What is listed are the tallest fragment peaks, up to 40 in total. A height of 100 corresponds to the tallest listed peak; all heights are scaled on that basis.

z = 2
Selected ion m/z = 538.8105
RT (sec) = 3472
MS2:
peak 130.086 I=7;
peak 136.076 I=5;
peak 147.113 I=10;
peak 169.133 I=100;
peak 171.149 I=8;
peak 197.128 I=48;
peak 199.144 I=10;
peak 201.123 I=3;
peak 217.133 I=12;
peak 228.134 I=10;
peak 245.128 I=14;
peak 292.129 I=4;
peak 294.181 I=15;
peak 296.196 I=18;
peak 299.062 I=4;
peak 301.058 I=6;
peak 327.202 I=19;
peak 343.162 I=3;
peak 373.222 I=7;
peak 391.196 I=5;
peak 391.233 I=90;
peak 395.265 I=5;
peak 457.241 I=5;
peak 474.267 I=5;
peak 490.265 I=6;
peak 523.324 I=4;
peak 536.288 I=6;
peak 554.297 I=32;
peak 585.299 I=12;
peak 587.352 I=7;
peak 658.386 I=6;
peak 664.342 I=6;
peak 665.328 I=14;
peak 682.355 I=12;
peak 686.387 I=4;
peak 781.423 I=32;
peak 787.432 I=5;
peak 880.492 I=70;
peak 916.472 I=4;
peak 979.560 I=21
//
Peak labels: [(169.133, "a2"), (391.233, "y3"), (880.492, "y7"), (197.128, "b2"), (781.423, "y6"), (554.297, "y4"), (979.560, "y8"), (327.202, "int(VVQ)"), (296.196, "b3"), (294.181, "y2"), (245.128, "int(PF)"), (665.328, "y5-NH3"), (217.133, "int(PF-CO)"), (682.355, "y5"), (228.134, "int(VQ)"), (199.144, "int(VV)"), (147.113, "y1"), (171.149, "int(VV-CO)"), (373.222, "y3-H2O"), (130.086, "y1-NH3"), (536.288, "y4-H2O"), (490.265, "int(VVQY)"), (136.076, "Y immonium"), (395.265, "b4"), (391.196, "int(VQY)"), (523.324, "b5"), (686.387, "b6"), (292.129, "int(QY)")]
Top hit: PVVVQYPFK, 99%
PTMs: none
Molecular formula: C54H81N11O12
Error: -0.2 ppm
Matched intensity: 90%
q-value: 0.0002
Observed mass: 1075.606 Da

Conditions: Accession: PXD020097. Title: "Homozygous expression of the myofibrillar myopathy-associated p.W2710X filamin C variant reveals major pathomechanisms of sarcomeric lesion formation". The sample derives from Mus musculus. Sample details: material: soleus muscle fiber sarcoplasm, laser-microdissected; extract: tryptic digest. Protein digestion was performed with trypsin. The peptides were measured on Q Exactive.